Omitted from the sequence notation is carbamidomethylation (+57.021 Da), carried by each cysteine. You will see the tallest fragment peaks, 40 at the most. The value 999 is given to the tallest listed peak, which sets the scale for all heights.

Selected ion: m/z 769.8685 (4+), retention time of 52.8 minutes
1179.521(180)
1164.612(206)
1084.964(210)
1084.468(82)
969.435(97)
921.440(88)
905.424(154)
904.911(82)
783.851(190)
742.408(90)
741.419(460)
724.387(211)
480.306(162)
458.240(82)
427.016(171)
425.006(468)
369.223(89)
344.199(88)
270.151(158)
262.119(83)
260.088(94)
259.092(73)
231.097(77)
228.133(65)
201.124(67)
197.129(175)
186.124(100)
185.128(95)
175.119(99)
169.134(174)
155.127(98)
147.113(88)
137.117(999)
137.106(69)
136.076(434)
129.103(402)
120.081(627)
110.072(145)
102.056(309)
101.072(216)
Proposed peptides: {"K[Label:13C(6)15N(2)]FPVFNPATEEELCQVEEGDK[Label:13C(6)15N(2)]EDVDK[Label:13C(6)15N(2)]": "90%"}
Share of listed intensity explained: 54%; Bond coverage: 11 of 25; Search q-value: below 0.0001; Source protein: Aldehyde dehydrogenase 1A1 (ALDH1A1, P00352); Residues: 37-62; Residues the ladder does not order: K1-V4, F5-N6, P7-A8, T9-E10, E12-L13, C14-V16, G19-D23
Peaks accounted for:
m/z 101.072: immonium Q
m/z 102.056: immonium E
m/z 120.081: immonium F
m/z 137.117: y1-18
m/z 155.127: y1
m/z 270.151: y2
m/z 344.199: int FPV
m/z 369.223: y3
m/z 458.240: int PVFN
m/z 480.306: b4
m/z 724.387: b6-17
m/z 741.419: b6
m/z 783.851: y13^2+
m/z 904.911: y15^2+
m/z 921.440: y8
m/z 969.435: y16^2+
m/z 1084.468: y18^2+
m/z 1179.521: y10

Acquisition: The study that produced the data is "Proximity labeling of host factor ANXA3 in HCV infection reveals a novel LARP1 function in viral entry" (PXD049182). Sample conditions: organism: Homo sapiens; hepatitis C virus; strain: Huh7.5; material: cell lysate streptavidin pull-down; extract: biotinylated proteins, streptavidin enrichment, in-gel trypsin digest. Cleavage enzyme: trypsin. MS2 spectra: HCD, acquired on Q Exactive.